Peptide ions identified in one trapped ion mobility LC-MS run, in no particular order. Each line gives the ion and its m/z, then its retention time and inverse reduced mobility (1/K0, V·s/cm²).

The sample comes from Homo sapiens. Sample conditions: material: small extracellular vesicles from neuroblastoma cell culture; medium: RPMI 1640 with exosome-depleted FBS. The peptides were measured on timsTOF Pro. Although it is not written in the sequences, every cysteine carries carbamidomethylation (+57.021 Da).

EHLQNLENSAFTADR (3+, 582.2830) RT 23.6 min; 1/K0 = 0.802
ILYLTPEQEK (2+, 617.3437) RT 27.4 min; 1/K0 = 0.941
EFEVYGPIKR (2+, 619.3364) RT 23.9 min; 1/K0 = 0.930
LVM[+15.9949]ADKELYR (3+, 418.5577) RT 15.9 min; 1/K0 = 0.728
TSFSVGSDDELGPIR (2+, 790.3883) RT 34.1 min; 1/K0 = 1.016
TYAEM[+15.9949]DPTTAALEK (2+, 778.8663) RT 21.3 min; 1/K0 = 1.009
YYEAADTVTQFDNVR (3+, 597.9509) RT 32.2 min; 1/K0 = 0.889
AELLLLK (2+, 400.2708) RT 33.3 min; 1/K0 = 0.774
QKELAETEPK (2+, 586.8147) RT 9.4 min; 1/K0 = 0.923
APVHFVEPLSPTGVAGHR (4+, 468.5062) RT 26.6 min; 1/K0 = 0.796
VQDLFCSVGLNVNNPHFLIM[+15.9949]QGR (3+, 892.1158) RT 45.7 min; 1/K0 = 0.971
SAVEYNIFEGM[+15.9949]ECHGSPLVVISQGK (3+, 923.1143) RT 41.6 min; 1/K0 = 0.996
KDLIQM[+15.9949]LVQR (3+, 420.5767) RT 30.7 min; 1/K0 = 0.732
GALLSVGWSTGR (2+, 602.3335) RT 35.4 min; 1/K0 = 0.898
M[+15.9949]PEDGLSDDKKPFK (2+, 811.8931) RT 13.2 min; 1/K0 = 1.029
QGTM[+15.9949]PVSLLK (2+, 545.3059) RT 23.2 min; 1/K0 = 0.861
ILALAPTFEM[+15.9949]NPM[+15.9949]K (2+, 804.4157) RT 36.0 min; 1/K0 = 1.054